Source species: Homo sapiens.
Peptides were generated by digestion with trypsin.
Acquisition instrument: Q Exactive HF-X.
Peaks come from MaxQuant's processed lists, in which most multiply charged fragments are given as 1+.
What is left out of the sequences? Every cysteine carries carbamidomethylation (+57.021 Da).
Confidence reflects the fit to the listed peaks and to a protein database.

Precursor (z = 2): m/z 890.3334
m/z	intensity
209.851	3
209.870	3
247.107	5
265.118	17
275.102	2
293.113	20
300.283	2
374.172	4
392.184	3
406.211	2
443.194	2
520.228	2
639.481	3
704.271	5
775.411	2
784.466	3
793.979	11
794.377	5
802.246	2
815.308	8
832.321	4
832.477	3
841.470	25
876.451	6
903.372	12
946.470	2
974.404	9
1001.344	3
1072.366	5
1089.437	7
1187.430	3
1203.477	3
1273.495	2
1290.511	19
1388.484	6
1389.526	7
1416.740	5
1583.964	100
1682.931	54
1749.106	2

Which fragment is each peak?
- y4, 520.228
- y6 +S[Phospho]D, 802.246
- y8 +AQ, 1001.344
- y9 +A, 1072.366
- y10 +D, 1187.430
- y12 +SN, 1388.484
- b2 +EY, 293.113
- b3 +V, 392.184
- y6-H3PO4, 704.271
- y7-H3PO4, 832.321
- y8-H3PO4, 903.372
- y9-H3PO4, 974.404
- y10-H3PO4, 1089.437
- y11-H3PO4, 1203.477
- y12-H3PO4, 1290.511
- b2-H2O, 275.102
- b3-H2O, 374.172
- a2, 265.118

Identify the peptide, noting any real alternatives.
EYVSNDAAQS[Phospho]DDEEK
Probability: 99%
Next best: -